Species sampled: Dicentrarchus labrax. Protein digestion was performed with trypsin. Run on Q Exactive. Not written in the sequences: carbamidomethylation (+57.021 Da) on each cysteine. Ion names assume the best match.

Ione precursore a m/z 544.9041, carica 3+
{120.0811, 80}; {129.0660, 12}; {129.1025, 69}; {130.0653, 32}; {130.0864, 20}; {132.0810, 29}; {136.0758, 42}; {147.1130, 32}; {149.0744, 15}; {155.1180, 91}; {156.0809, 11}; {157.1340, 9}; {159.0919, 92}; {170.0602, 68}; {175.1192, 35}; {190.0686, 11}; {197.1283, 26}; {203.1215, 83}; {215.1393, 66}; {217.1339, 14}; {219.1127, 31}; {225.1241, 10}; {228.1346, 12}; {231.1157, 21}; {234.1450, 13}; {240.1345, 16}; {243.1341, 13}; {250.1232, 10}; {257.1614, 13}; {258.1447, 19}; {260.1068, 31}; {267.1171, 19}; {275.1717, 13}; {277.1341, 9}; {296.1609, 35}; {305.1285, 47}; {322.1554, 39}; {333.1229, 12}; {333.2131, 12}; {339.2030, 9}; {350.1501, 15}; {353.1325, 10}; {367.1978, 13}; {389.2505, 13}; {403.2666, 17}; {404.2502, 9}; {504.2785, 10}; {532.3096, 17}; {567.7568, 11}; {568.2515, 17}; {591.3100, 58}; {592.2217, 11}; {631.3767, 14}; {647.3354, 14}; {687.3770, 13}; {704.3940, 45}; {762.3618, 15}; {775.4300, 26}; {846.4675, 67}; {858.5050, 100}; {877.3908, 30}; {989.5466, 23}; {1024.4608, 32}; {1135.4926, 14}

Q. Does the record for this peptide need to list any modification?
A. No reportable modification.

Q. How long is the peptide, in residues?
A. Peptide length = 12 residues.

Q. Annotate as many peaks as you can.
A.
* 159.09 = Imm-W
* 120.08 = Imm-F
* 129.10 = y(1)-18
* 136.08 = Imm-Y
* 322.16 = a(2)
* 147.11 = y(1)
* 1024.46 = y(8)
* 877.39 = y(7)
* 130.09 = y(1)-17
* 258.14 = y(2)-17
* 403.27 = y(3)
* 532.31 = y(4)
* 568.25 = y(9)-17^2+
* 762.36 = y(6)
* 350.15 = b(2)
* 1135.49 = y(9)-17
* 647.34 = y(5)
* 275.17 = y(2)
* 257.16 = y(2)-18
* 567.76 = y(9)-18^2+
* 592.22 = b(4)-17

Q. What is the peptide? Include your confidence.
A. WYMQFDDDEKQK, probability 99%
Looks chimeric with: VMGGINLAVSK (2+, m/z 544.81): b(2) 231.12, y(2) 234.15, y(3) 333.21, y(4) 404.25, y(6) 631.38, y(9) 858.51, y(10) 989.55